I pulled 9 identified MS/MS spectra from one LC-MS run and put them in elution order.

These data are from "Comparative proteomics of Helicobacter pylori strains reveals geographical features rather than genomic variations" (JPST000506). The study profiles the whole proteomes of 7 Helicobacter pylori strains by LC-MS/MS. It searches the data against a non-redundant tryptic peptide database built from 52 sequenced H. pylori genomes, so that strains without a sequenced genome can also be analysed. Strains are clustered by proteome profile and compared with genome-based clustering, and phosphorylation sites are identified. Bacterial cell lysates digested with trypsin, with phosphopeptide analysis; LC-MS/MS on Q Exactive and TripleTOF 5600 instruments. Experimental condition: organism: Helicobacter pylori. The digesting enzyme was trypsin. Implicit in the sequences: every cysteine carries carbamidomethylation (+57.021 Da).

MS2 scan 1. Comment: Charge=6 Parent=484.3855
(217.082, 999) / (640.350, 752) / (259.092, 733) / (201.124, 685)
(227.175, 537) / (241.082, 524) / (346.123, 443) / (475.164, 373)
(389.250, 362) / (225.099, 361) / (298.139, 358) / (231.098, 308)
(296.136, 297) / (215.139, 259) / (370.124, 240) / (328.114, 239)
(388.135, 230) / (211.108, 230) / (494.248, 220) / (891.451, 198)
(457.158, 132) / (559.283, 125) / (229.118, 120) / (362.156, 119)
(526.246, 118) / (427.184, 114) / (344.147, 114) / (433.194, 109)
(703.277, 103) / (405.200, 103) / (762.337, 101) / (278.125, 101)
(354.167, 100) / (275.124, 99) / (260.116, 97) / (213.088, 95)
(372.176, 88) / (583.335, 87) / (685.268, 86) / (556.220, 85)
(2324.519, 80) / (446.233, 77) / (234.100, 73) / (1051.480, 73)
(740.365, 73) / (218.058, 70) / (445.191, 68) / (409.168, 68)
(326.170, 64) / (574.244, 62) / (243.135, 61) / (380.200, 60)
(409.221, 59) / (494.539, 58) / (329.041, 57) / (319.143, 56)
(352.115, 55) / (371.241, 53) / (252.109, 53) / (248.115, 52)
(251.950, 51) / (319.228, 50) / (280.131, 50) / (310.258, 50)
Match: EVSEEEILASHHGGGTGCCGGHGGHGGKK (highly likely)
Peaks accounted for:
640.35: y7
201.12: a2
346.12: internal SEE
475.16: internal SEEE
389.25: y4
298.14: b3-H2O
296.14: internal ASH
370.12: internal EEE-H2O
328.11: internal SEE-H2O
388.14: internal EEE
211.11: b2-H2O
891.45: y10
229.12: b2
362.16: internal SHH
526.25: y11^2
427.18: b4-H2O
344.15: internal SHH-H2O
433.19: internal ASHH
703.28: b6
278.13: internal ASH-H2O
354.17: internal EEI-H2O
372.18: internal EEI
583.34: y6
685.27: b6-H2O
556.22: b5-H2O
446.23: y10^2
1051.48: y11
445.19: b4
409.22: internal LASH
371.24: y4-H2O
252.11: internal HGG

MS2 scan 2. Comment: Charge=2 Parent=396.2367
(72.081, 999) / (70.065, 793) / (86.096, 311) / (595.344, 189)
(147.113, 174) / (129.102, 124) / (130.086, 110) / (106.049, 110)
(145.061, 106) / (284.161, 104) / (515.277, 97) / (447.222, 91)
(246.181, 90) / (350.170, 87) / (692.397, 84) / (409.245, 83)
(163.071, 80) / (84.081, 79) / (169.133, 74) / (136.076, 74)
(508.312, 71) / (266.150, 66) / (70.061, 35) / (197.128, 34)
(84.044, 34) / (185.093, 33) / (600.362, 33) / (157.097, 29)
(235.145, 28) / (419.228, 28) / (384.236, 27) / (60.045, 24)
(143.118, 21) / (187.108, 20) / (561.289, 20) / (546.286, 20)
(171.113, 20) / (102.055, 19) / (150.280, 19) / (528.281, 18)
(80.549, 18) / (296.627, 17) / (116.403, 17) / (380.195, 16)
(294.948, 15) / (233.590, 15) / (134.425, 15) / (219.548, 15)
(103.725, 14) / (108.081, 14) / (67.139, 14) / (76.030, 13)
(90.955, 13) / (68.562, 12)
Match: VPSVYVK (almost certain)
Peaks accounted for:
72.08: imm V
70.07: imm P
595.34: y5
147.11: y1
129.10: y1-H2O
130.09: y1-NH3
284.16: b3
447.22: internal PSVY
246.18: y2
350.17: internal SVY
692.40: y6
409.25: y3
84.08: imm K-NH3
169.13: a2
136.08: imm Y
508.31: y4
266.15: b3-H2O
197.13: b2
185.09: internal PS
157.10: internal PS-CO
60.05: imm S
187.11: internal SV
546.29: b5
528.28: b5-H2O

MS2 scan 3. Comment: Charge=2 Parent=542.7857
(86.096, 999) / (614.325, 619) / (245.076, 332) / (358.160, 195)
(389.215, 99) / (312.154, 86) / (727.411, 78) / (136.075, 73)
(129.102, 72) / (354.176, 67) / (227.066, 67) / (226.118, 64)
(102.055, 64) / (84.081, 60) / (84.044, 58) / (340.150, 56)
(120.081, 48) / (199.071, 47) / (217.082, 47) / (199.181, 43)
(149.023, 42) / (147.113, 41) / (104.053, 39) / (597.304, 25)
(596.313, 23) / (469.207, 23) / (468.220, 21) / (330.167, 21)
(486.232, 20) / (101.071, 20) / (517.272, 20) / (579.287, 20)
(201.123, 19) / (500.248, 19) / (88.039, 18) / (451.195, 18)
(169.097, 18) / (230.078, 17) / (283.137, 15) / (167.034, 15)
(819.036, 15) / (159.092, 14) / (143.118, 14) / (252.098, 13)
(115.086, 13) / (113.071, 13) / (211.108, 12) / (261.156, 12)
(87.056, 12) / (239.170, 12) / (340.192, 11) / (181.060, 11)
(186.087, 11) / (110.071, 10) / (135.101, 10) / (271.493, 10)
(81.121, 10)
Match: EDIIPQGANK (almost certain)
Peaks accounted for:
86.10: imm L/I
614.33: y6
245.08: b2
358.16: b3
389.22: y4
727.41: y7
129.10: y1-H2O
354.18: internal PQGA
227.07: b2-H2O
226.12: internal PQ
102.06: a1
84.08: imm K-NH3
84.04: imm E-H2O
340.15: b3-H2O
217.08: a2
147.11: y1
597.30: y6-NH3
468.22: internal PQGAN
330.17: a3
101.07: imm Q
517.27: y5
500.25: y5-NH3
88.04: imm D
283.14: internal PQG
261.16: y2
87.06: imm N
186.09: internal QG

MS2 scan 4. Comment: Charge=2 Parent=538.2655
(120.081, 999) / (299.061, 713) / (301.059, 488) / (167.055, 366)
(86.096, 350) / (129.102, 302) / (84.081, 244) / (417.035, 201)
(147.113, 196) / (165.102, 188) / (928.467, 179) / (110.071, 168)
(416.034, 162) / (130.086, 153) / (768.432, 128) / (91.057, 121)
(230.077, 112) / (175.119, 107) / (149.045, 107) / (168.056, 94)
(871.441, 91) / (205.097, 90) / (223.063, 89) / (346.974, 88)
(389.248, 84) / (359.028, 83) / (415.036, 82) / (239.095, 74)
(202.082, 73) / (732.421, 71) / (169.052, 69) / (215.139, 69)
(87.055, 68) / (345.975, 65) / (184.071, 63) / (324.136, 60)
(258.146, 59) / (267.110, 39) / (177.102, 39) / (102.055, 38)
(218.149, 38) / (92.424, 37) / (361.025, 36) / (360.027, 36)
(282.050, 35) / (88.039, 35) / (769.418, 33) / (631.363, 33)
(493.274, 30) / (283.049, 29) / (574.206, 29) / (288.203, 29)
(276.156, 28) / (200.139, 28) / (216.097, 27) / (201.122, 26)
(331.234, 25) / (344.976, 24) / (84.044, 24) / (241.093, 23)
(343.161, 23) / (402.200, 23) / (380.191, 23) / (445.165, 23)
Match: FCHELLEK (almost certain)
Peaks accounted for:
120.08: imm F
86.10: imm L/I
129.10: y1-H2O
84.08: imm K-NH3
147.11: y1
928.47: y7
110.07: imm H
130.09: y1-NH3
768.43: y6
258.15: y2-H2O
102.06: imm E
631.36: y5
493.27: internal HELL
574.21: b4
276.16: y2
84.04: imm E-H2O
380.19: internal HEL
445.17: b3

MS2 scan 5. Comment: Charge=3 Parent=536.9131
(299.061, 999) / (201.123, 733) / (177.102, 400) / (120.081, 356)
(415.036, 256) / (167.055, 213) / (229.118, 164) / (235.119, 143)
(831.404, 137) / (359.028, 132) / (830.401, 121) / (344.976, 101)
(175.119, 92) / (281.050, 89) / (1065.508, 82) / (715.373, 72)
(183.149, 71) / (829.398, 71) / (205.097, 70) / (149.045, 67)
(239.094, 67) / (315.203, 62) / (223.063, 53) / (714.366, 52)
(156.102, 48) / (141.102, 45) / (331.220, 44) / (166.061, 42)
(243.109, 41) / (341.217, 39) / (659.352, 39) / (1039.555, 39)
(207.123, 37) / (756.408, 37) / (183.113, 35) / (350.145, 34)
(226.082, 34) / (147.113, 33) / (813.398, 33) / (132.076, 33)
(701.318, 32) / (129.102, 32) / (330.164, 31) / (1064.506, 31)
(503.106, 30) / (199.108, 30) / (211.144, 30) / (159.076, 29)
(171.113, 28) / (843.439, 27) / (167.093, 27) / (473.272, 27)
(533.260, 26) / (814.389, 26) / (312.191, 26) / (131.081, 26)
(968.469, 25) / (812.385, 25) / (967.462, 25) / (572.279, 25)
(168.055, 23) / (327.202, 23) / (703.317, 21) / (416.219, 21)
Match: GFNQESDLEEERR (highly likely)
Peaks accounted for:
177.10: a2
120.08: imm F
175.12: y1
205.10: b2
331.22: y2
701.32: y5-NH3
814.39: y6-NH3
572.28: y4-NH3
416.22: y6^2

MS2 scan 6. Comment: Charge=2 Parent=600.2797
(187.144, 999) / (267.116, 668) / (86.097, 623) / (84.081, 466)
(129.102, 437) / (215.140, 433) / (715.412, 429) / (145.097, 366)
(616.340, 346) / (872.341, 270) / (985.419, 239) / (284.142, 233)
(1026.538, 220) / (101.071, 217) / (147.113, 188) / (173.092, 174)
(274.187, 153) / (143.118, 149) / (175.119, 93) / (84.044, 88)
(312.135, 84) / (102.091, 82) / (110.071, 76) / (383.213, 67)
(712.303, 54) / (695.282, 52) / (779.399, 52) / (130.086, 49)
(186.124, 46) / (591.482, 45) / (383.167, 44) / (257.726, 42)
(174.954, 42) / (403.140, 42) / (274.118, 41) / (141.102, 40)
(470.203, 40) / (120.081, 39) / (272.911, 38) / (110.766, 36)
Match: TLLCQNCYK (almost certain)
Peaks accounted for:
187.14: a2
86.10: imm L/I
84.08: imm K-NH3
129.10: y1-H2O
215.14: b2
872.34: y6
985.42: y7
101.07: imm Q
147.11: y1
84.04: imm Q-NH3
712.30: y5
695.28: y5-NH3
130.09: y1-NH3
403.14: internal CQN
470.20: y3

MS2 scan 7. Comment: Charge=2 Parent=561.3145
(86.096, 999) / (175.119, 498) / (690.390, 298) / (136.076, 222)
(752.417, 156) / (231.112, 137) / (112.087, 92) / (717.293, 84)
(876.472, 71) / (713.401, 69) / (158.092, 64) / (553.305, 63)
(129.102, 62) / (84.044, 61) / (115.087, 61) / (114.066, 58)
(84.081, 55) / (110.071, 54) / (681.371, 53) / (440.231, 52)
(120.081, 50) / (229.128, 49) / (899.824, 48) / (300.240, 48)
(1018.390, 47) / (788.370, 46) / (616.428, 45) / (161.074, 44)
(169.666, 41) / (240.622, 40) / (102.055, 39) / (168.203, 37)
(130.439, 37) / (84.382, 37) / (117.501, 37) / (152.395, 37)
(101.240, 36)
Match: QFRPAIYAR (highly likely)
Peaks accounted for:
86.10: imm L/I
175.12: y1
690.39: y6
136.08: imm Y
112.09: imm R-NH3
876.47: b7
713.40: b6
158.09: y1-NH3
84.04: imm Q-NH3
120.08: imm F
229.13: y2-NH3

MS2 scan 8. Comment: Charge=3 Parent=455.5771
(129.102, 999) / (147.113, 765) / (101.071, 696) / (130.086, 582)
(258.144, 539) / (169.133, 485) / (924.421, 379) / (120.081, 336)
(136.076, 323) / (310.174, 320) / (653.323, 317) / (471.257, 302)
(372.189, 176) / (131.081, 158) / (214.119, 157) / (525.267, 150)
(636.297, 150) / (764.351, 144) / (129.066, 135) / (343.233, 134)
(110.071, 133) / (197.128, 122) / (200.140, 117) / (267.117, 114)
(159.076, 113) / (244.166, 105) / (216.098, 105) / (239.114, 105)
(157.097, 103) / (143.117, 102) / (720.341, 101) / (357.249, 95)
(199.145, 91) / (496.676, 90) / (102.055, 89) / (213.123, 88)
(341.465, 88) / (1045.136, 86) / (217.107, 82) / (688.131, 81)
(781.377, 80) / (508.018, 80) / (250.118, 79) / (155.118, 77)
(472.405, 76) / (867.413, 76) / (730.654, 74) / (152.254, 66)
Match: TGVVNIQQTNYK (almost certain)
Peaks accounted for:
129.10: y1-H2O
147.11: y1
101.07: imm Q
130.09: y1-NH3
258.14: b3
136.08: imm Y
310.17: y2
653.32: y5
471.26: b5
131.08: a2
525.27: y4
636.30: y5-NH3
764.35: y6-NH3
159.08: b2
781.38: y6

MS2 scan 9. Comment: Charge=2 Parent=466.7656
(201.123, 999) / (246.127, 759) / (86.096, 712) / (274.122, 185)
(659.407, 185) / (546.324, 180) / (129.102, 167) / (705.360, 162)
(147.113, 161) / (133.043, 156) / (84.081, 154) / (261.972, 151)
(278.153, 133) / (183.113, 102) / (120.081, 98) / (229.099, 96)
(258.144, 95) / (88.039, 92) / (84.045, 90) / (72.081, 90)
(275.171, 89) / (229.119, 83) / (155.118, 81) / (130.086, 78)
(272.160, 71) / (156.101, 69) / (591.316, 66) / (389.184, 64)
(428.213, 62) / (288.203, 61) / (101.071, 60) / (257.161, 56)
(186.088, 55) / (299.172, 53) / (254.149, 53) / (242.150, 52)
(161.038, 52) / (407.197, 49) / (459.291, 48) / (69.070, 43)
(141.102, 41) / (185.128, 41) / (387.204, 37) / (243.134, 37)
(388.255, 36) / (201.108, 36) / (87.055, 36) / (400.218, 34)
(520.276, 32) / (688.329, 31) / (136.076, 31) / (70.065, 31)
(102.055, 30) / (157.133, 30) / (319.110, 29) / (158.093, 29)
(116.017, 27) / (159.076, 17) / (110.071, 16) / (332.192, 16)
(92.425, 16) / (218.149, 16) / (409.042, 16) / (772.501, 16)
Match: CLISALQK (almost certain)
Peaks accounted for:
201.12: internal IS
246.13: a2
86.10: imm L/I
274.12: b2
659.41: y6
546.32: y5
129.10: y1-H2O
147.11: y1
133.04: a1
84.08: imm K-NH3
183.11: internal IS-H2O
258.14: y2-NH3
84.05: imm Q-NH3
275.17: y2
130.09: y1-NH3
272.16: internal ISA
101.07: imm Q
257.16: y2-H2O
254.15: internal ISA-H2O
242.15: internal LQ
459.29: y4
185.13: internal AL
387.20: b3
388.26: y3
400.22: internal SALQ
157.13: internal AL-CO
159.08: internal SA
Looks chimeric with: DINALEMK [z=2] - b2 229.12, y2 278.15, y3 407.20, y4 520.28, y5 591.32, y6 705.36